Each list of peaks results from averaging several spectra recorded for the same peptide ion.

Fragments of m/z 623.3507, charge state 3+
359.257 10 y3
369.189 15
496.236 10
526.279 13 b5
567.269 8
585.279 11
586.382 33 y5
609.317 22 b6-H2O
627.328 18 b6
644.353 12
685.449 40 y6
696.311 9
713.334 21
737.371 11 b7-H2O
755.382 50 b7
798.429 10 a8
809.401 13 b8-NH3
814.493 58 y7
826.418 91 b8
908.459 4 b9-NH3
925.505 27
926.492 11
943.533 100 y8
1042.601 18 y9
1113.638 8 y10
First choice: IPDSLTQAVEEVNIVIK - 0.99
Molecular formula: C83H142N20O28 | Intensity explained: 80% | Bond coverage: 9 of 16 | Residues whose order the peaks leave open: I1-L5, N13-I14, V15-K17

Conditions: This sample is of Zea mays origin. The peptide ions were fragmented by CID.